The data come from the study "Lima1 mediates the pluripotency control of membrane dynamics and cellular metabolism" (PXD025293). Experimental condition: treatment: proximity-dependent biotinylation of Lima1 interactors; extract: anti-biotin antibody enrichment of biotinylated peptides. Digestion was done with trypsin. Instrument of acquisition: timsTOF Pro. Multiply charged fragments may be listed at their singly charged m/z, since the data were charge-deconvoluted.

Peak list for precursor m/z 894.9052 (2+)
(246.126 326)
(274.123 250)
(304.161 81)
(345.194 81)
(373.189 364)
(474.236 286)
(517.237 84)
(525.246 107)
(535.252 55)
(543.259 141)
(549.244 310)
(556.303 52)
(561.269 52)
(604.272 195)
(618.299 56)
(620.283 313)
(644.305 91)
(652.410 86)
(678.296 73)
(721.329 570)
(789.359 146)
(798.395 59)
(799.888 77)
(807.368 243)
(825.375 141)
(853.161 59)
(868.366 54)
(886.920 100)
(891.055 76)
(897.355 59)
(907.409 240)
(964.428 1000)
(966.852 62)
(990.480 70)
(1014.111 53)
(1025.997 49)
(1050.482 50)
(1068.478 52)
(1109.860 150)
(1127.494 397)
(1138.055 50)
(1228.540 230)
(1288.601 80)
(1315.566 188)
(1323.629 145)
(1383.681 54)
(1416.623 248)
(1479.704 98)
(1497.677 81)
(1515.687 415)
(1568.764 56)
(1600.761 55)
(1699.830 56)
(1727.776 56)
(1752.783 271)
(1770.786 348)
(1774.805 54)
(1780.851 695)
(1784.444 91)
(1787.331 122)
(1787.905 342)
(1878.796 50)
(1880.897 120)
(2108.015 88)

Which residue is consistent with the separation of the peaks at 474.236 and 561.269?
Gap of 87.033 observed, consistent with residue mass 87.032 for serine (S).

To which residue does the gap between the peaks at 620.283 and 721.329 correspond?
The gap comes to 101.046. The residue that fits is threonine (T), residue mass 101.048.

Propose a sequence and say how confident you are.
- C(cam)IVTSTYGWTANMER: confident, 99%

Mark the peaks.
964.428 is y8, 721.329 is y6, 1515.687 is y13, 1127.494 is y9, 373.189 is b3, 246.126 is a2, 620.283 is y5, 549.244 is y4, 474.236 is b4, 274.123 is b2, 1416.623 is y12, 807.368 is b7-H2O, 907.409 is y7, 1228.540 is y10, 1315.566 is y11, 825.375 is b7, 543.259 is b5-H2O, 644.305 is b6-H2O, 345.194 is a3, 304.161 is y2, 1497.677 is y13-H2O, 561.269 is b5, 1068.478 is b9